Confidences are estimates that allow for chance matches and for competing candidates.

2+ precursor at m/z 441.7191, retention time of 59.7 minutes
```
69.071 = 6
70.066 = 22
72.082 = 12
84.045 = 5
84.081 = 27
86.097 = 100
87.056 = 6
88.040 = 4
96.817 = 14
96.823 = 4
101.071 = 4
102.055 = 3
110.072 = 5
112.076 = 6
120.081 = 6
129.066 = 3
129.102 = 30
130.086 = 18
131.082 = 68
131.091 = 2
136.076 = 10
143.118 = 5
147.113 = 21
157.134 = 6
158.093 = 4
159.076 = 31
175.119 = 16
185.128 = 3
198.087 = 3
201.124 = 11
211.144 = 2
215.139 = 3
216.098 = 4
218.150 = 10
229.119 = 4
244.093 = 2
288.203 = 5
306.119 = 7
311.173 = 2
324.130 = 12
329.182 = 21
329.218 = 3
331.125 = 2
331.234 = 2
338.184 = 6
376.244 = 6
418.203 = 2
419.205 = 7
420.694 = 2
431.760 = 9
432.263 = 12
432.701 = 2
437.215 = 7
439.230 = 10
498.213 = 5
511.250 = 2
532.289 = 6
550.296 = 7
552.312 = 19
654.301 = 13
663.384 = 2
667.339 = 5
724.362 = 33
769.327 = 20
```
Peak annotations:
* 175.119 = y1
* 338.184 = y2
* 439.230 = y3
* 552.312 = y4
* 667.339 = y5
* 724.362 = y6
* 159.076 = b2
* 216.098 = b3
* 331.125 = b4
* 158.093 = y1-NH3
* 198.087 = b3-H2O
* 131.082 = a2
* 101.071 = internal-AG-CO
* 129.066 = internal-AG
* 201.124 = internal-DL-CO
* 215.139 = internal-LT
* 229.119 = internal-DL
* 244.093 = internal-AGD
* 86.097 = immonium L/I
* 88.040 = immonium D
* 136.076 = immonium Y
Likeliest peptide: SAGDLTYR
Confidence: secure
Elemental formula: C37H59N11O14 | Precursor error: -0.7 ppm | Share of listed intensity explained: 48% | Bond coverage: 6 of 7 | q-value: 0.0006 | Stretches of unproven order: S1-A2

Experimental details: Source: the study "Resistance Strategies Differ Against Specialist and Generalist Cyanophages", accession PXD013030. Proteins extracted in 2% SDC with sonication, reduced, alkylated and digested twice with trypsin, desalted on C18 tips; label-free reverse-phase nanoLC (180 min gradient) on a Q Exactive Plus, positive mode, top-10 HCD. Sample conditions: organism: Synechococcus; treatment: uninfected. enzyme=trypsin. The data were collected using HCD fragmentation.